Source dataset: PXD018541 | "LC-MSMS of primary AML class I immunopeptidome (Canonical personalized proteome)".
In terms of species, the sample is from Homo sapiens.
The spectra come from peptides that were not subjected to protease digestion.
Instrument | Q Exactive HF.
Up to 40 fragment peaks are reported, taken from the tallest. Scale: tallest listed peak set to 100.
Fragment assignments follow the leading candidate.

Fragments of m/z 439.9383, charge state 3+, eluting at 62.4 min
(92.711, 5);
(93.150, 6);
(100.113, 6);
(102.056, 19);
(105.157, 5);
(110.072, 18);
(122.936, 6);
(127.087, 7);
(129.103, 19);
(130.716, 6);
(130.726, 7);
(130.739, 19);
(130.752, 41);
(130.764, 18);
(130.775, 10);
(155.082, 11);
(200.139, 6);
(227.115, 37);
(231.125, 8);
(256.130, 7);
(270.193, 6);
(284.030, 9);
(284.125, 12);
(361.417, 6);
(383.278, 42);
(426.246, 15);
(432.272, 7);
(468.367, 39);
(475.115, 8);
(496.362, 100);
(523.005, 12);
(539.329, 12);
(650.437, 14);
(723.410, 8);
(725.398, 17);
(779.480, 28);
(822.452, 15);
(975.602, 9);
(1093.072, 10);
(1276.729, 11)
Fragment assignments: y2 +HA at 227.115, y4 +AK at 426.246, y5 +L at 539.329, y7 +GE at 725.398, y8 +P at 822.452, b2 +RL at 270.193, b3 +L at 383.278, b4 +L at 496.362, b6 +PG at 650.437, b7 +E at 779.480, b2-17^2+ at 127.087, a4 at 468.367, PG internal at 155.082, AK internal at 200.139, PGE internal at 284.125, imm E at 102.056, imm H at 110.072
Proposed peptide: RLLLPGELAKHA (very high)
Mods: none
Molecular formula: C60H104N18O15
Precursor error: +0.2 ppm
Explained intensity: 62%
Bonds covered: 8 of 11
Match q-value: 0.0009
Neutral mass: 1316.793 Da
Residues the ladder does not order: R1-L2, A9-K10, H11-A12